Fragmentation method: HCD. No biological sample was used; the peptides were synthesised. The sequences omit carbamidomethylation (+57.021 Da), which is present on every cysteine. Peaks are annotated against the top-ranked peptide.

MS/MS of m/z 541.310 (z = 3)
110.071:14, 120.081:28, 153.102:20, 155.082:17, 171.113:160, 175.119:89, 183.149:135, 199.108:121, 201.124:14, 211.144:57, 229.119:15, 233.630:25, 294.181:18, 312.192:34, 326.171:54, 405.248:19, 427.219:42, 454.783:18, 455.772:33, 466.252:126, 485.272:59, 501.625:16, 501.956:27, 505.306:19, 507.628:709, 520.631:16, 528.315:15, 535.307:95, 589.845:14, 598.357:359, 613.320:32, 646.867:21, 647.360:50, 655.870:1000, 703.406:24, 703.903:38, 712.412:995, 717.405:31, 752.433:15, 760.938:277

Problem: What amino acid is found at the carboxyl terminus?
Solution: It is arginine (R).

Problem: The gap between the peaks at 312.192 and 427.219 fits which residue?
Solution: A gap of 115.027 fits aspartate (D), residue mass 115.027.

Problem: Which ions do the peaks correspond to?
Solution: y1 = 175.12; y4 = 466.25; y4++ = 233.63; y5 = 613.32; y8++ = 485.27; y10++ = 598.36; y12++ = 712.41; y13++ = 760.94; y13+++ = 507.63; b2 = 199.11; b3 = 312.19; b4 = 427.22; b8++ = 455.77; b9++ = 505.31; y10-NH3++ = 589.85; y12-H2O++ = 703.41; y12-NH3++ = 703.90; b3-H2O = 294.18; b12-H2O++ = 646.87; b12-NH3++ = 647.36; a2 = 171.11; prec-H2O+++ = 535.31; PG internal = 155.08; PL-CO internal = 183.15; LD-CO internal = 201.12; PL internal = 211.14; LD internal = 229.12; PLD internal = 326.17; imm H = 110.07; imm F = 120.08

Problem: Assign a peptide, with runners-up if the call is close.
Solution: TPLDILTRVFPGHR (confidence 99%)